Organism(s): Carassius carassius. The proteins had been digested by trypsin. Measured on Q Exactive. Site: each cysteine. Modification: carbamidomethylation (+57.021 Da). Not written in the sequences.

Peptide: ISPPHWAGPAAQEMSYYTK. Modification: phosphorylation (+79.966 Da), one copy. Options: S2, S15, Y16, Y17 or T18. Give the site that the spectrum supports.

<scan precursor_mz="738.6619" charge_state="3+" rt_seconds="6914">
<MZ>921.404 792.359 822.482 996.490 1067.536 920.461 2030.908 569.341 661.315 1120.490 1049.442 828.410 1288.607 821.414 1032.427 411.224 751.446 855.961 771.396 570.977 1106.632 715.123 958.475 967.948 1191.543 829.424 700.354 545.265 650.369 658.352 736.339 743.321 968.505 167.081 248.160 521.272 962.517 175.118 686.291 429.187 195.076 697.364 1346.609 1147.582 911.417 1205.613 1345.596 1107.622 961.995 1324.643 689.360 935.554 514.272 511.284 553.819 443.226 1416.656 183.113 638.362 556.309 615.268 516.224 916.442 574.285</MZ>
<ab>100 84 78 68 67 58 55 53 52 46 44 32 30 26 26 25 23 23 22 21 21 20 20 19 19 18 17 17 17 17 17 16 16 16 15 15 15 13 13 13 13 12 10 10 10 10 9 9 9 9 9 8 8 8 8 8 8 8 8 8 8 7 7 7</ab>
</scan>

S2 bears the modification, and the peptide is IS[+79.9663]PPHWAGPAAQEMSYYTK. Ion(s) y5 at 661.315, y6 at 792.359 and y7 at 921.404: match for S2, no match for S15. The modification must be on S2, not on Y16, to fit y5 at 661.315, y6 at 792.359 and y7 at 921.404. With the modification on S2 there is a fit to y5 at 661.315, y6 at 792.359 and y7 at 921.404; with it on Y17 there is not.

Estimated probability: 0.99
Peaks accounted for:
m/z 183.11: b2-H3PO4
m/z 248.16: y2
m/z 411.22: y3
m/z 514.27: b5-H3PO4
m/z 516.22: y8-H2O++
m/z 574.29: y4
m/z 661.32: y5
m/z 700.35: b6-H3PO4
m/z 771.40: b7-H3PO4
m/z 792.36: y6
m/z 828.41: b8-H3PO4
m/z 921.40: y7
m/z 996.49: b10-H3PO4
m/z 1032.43: y8-NH3
m/z 1049.44: y8
m/z 1067.54: b11-H3PO4
m/z 1120.49: y9
m/z 1191.54: y10
m/z 1288.61: y11
m/z 1324.64: b13-H3PO4
m/z 1345.60: y12
m/z 1346.61: y12 isotope
m/z 1416.66: y13